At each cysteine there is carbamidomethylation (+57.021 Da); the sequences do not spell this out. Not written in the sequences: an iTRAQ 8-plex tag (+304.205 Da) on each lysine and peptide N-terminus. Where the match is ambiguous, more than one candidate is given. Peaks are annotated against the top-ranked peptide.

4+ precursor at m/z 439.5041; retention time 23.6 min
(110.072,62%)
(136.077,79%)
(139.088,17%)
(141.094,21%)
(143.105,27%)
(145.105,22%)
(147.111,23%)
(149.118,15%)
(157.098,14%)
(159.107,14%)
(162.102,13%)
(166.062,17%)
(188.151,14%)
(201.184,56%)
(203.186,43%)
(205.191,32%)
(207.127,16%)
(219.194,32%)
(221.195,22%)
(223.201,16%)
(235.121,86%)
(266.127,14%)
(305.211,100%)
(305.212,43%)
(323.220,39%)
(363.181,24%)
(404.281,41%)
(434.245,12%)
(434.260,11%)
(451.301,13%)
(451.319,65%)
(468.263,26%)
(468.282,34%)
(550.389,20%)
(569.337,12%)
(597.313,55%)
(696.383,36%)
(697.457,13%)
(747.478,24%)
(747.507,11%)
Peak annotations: imm(H) at 110.072; imm(Y) at 136.077; tag ion at 305.212; int. PHQ at 363.181; y1 at 451.319; b1 at 468.282; y2 at 550.389; b2 at 597.313; b3 at 696.383; y3 at 697.457
Potential peptides: {"YEVPHQFVK": "99%"}
Monoisotopic mass: 1753.9977 Da; Precursor mass error: -5.9 ppm; Matched intensity: 35%; Bond coverage: 6 of 8; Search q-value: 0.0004

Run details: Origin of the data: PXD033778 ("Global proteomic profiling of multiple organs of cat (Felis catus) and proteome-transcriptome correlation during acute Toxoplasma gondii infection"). Organism of origin: Felis catus. Sample conditions: time: 7 days post-infection. The proteins underwent trypsin digestion. The instrument in this experiment was TripleTOF 5600.